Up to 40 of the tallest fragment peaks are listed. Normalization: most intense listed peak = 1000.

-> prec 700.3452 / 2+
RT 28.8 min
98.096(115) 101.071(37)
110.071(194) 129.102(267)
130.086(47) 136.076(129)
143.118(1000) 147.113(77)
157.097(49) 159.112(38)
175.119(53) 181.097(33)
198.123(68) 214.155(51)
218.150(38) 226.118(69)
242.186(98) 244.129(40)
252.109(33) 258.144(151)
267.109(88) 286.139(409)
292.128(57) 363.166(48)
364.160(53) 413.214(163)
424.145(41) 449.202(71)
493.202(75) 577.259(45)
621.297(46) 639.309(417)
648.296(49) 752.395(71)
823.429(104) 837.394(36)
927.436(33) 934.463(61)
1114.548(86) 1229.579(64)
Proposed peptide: (+57.02)-IDYQALPEHEK
Probability: 90%
Modified residues: carbamidomethylation on the N-terminus | Chemical formula: C62H94N16O21 | Explained intensity: 83% | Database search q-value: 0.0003 | Protein: Ribonucleoside-diphosphate reductase 1 subunit beta (nrdB, P69925) | Residues: 61-71 | Organism: Escherichia coli | Residues the ladder does not order: P7-E8, H9-E10
Fragment annotation: 147.113 = y1, 413.214 = y3, 639.309 = y5, 752.395 = y6, 823.429 = y7, 1114.548 = y9, 1229.579 = y10, 286.139 = b2, 449.202 = b3, 577.259 = b4, 648.296 = b5, 129.102 = y1-H2O, 130.086 = y1-NH3, 621.297 = y5-H2O, 934.463 = y8-NH3, 143.118 = a1, 258.144 = a2, 267.109 = int. EH, 292.128 = int. YQ, 363.166 = int. YQA, 364.160 = int. PEH, 493.202 = int. PEHE, 101.071 = imm Q, 110.071 = imm H, 136.076 = imm Y

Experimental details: The material is from Escherichia coli. Proteins were digested with trypsin. Fragmentation was carried out by HCD, with Q Exactive as the instrument.